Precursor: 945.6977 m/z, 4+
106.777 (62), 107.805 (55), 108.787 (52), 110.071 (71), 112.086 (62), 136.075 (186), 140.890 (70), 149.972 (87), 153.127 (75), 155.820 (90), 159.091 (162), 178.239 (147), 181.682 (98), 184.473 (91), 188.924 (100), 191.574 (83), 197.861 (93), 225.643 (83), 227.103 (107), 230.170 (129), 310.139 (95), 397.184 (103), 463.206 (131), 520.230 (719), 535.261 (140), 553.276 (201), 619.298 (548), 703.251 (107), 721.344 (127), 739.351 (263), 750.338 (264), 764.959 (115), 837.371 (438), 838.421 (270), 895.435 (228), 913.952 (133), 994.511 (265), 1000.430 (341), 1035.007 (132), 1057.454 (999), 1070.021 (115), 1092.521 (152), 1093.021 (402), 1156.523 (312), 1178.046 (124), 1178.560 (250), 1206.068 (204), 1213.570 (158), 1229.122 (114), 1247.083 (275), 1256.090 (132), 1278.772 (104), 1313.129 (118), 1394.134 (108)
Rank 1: GTHTGVWVGVSGSEASEALSRDPETLVGYSMVGC(cam)QR
Reliability: confident, 99%
PTMs: carbamidomethylation on C34 | Theoretical neutral mass: 3778.7679 Da | Matched intensity: 70% | Cleavages seen: 20 of 35 | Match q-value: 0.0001 | Species: Felis catus | Observed mass: 3778.762 Da
Assignments: y3+ (463.206); y4+ (520.230); y5+ (619.298); y6+ (750.338); y7+ (837.371); y8+ (1000.430); y9+ (1057.454); y10+ (1156.523); y19++ (1070.021); y21++ (1178.046); y22++ (1213.570); b4+ (397.184); b6+ (553.276); b7+ (739.351); b8+ (838.421); b9+ (895.435); b10+ (994.511); b21++ (1035.007); b22++ (1092.521); b25++ (1256.090); b6-H2O+ (535.261); b7-H2O+ (721.344); b25-H2O++ (1247.083); int(PE) (227.103); H immonium (110.071); R-NH3 immonium (112.086); Y immonium (136.075); W immonium (159.091)

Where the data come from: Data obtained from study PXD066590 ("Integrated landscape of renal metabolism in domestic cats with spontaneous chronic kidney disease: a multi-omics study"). The sample is from Felis catus. Sample conditions: material: kidney medulla. For digestion, trypsin was used. Mass spectrometer used: Orbitrap Fusion Lumos.